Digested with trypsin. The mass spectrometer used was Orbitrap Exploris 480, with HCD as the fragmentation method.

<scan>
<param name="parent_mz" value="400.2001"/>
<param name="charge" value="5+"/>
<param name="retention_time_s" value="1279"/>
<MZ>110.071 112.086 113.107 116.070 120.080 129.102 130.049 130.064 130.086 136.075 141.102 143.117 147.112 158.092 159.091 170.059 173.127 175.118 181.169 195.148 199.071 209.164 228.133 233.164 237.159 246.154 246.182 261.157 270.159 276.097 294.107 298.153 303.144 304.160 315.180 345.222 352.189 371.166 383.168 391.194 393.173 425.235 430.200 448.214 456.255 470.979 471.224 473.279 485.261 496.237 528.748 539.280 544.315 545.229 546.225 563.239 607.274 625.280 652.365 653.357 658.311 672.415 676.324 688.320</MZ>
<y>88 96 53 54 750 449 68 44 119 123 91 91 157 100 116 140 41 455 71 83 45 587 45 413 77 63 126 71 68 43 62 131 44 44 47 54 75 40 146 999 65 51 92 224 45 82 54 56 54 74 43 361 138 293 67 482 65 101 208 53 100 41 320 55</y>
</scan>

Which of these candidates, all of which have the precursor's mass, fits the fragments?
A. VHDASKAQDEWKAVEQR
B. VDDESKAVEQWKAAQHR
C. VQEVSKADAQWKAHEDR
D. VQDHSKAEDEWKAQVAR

Option D: VQDHSKAEDEWKAQVAR.

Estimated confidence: 99%
Identified fragments:
  175.118 y1
  246.154 y2
  345.222 y3
  473.279 y4
  544.315 y5
  672.415 y6
  228.133 b2
  448.214 b8^2
  158.092 y1-NH3
  456.255 y4-NH3
  485.261 y8-H2O^2
  110.071 immonium H
  112.086 immonium R-NH3
  159.091 immonium W